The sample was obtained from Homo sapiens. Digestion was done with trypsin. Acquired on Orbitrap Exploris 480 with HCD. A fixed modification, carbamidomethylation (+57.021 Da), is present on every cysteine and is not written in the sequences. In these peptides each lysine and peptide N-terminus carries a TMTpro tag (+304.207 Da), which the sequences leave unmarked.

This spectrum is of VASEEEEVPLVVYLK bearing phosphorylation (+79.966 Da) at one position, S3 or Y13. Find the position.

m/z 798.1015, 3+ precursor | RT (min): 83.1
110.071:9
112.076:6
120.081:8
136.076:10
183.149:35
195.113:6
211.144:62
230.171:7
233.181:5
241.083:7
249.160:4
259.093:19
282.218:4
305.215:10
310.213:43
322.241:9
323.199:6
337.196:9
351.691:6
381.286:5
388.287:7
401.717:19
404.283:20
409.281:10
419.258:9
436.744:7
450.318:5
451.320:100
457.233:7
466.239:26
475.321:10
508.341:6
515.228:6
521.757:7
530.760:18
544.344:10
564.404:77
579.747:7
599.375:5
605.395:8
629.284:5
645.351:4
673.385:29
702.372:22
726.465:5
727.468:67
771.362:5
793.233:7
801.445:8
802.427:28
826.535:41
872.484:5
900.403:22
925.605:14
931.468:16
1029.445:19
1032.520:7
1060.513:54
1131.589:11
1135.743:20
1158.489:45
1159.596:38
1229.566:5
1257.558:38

The modification sits at S3, so the peptide is VAS(ph)EEEEVPLVVYLK. S3 fits y3 at 727.468, y4 at 826.535 and b7 at 1158.489; the alternative, Y13, fails to.

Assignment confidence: confident, 99%
Fragment ions: 136.076 is immonium Y | 183.149 is internal PL-CO | 211.144 is internal PL | 241.083 is internal EE-H2O | 259.093 is internal EE | 305.215 is cleaved tag | 310.213 is internal VPL | 404.283 is b1 | 409.281 is internal VPLV | 451.320 is y1 | 475.321 is b2 | 544.344 is b3-H3PO4 | 564.404 is y2 | 673.385 is b4-H3PO4 | 727.468 is y3 | 771.362 is b4 | 802.427 is b5-H3PO4 | 826.535 is y4 | 900.403 is b5 | 925.605 is y5 | 931.468 is b6-H3PO4 | 1029.445 is b6 | 1060.513 is b7-H3PO4 | 1135.743 is y7 | 1158.489 is b7 | 1229.566 is a8 | 1257.558 is b8